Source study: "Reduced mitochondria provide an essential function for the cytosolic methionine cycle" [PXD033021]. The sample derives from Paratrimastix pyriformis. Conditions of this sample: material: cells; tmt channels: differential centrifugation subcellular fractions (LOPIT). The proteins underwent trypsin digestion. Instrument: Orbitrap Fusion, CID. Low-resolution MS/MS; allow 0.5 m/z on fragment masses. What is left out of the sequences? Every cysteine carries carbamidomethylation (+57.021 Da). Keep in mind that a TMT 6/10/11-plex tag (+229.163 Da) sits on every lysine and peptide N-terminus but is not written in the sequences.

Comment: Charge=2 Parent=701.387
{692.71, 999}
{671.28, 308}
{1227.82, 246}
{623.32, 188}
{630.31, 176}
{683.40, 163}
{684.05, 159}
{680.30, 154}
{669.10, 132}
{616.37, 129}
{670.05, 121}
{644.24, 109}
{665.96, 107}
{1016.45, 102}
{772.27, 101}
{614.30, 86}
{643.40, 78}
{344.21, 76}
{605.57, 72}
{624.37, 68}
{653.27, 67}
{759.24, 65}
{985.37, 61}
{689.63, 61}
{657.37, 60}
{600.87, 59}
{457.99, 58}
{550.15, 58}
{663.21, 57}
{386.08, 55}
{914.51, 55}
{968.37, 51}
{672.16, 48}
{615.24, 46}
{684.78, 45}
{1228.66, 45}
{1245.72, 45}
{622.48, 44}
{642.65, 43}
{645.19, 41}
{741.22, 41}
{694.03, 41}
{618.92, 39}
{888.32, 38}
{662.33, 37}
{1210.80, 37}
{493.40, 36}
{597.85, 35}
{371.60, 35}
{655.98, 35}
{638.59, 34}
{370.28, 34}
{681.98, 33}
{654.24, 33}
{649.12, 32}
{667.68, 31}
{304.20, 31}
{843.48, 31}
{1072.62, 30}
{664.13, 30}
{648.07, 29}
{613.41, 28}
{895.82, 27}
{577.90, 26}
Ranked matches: {"RQEEAAALER": 0.99}
Modifications: only the fixed ones
Molecular formula: C55[13C]4H101N18[15N]O20
Theoretical neutral mass: 1400.7575 Da
Bonds covered: 9 of 9
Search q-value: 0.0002
Organism: Paratrimastix pyriformis
Precursor neutral mass: 1400.759 Da
Residues whose order the peaks leave open: none
Fragment annotation:
{692.71, 999} (parent-18^2)
{671.28, 308} (?)
{1227.82, 246} (b9)
{623.32, 188} (?)
{630.31, 176} (y6)
{683.40, 163} (?)
{684.05, 159} (?)
{680.30, 154} (?)
{669.10, 132} (?)
{616.37, 129} (?)
{670.05, 121} (?)
{644.24, 109} (?)
{665.96, 107} (?)
{1016.45, 102} (y9)
{772.27, 101} (b4)
{614.30, 86} (b9^2)
{643.40, 78} (b3)
{344.21, 76} (?)
{605.57, 72} (?)
{624.37, 68} (?)
{653.27, 67} (?)
{759.24, 65} (y7)
{985.37, 61} (b7)
{689.63, 61} (?)
{657.37, 60} (?)
{600.87, 59} (?)
{457.99, 58} (?)
{550.15, 58} (?)
{663.21, 57} (?)
{386.08, 55} (b1)
{914.51, 55} (b6)
{968.37, 51} (b7-17)
{672.16, 48} (?)
{615.24, 46} (?)
{684.78, 45} (?)
{1228.66, 45} (b9 M+1)
{1245.72, 45} (?)
{622.48, 44} (?)
{642.65, 43} (?)
{645.19, 41} (?)
{741.22, 41} (?)
{694.03, 41} (?)
{618.92, 39} (?)
{888.32, 38} (y8)
{662.33, 37} (?)
{1210.80, 37} (?)
{493.40, 36} (?)
{597.85, 35} (?)
{371.60, 35} (?)
{655.98, 35} (?)
{638.59, 34} (?)
{370.28, 34} (?)
{681.98, 33} (?)
{654.24, 33} (?)
{649.12, 32} (?)
{667.68, 31} (?)
{304.20, 31} (y2)
{843.48, 31} (b5)
{1072.62, 30} (?)
{664.13, 30} (?)
{648.07, 29} (?)
{613.41, 28} (?)
{895.82, 27} (?)
{577.90, 26} (?)